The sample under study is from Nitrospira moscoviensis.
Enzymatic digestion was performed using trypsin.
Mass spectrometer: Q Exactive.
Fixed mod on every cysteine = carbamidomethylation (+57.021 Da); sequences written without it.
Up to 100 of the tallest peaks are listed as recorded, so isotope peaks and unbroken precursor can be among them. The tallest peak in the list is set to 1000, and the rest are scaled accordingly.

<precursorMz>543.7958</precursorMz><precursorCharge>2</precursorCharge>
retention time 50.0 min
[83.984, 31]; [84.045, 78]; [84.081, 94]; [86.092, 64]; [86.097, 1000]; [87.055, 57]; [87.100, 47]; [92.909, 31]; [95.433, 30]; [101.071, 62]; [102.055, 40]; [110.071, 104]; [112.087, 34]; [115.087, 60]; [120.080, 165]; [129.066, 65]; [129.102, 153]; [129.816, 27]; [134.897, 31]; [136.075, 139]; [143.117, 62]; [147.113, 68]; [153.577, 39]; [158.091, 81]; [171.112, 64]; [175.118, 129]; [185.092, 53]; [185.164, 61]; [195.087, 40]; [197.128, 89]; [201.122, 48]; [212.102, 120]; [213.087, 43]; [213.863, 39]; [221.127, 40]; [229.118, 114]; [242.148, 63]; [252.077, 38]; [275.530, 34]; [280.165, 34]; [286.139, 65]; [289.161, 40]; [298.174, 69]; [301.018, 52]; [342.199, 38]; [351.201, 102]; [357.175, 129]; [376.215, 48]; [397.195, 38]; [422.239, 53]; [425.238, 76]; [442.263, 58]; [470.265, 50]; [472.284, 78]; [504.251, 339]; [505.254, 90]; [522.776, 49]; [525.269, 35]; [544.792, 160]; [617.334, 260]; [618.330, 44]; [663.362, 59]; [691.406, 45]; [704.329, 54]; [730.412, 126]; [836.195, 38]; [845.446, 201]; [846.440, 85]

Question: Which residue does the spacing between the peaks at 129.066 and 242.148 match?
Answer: That is a gap of 113.082, so it matches leucine or isoleucine (L/I) (residue mass 113.084).

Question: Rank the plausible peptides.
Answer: {"AGLDLLSQGGR": "99%"}

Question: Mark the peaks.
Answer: immonium Q-NH3 at 84.045 | immonium L/I at 86.097 | immonium L/I 13C at 87.100 | a2 at 101.071 | immonium R-NH3 at 112.087 | b2 at 129.066 | internal GL-CO at 143.117 | y1-NH3 at 158.091 | internal GL at 171.112 | y1 at 175.118 | internal LS at 201.122 | internal LD at 229.118 | b3 at 242.148 | internal GLD at 286.139 | y3 at 289.161 | internal LDL at 342.199 | b4 at 357.175 | a5 at 442.263 | b5 at 470.265 | y5 at 504.251 | y5 13C at 505.254 | y6 at 617.334 | y7 at 730.412 | y8 at 845.446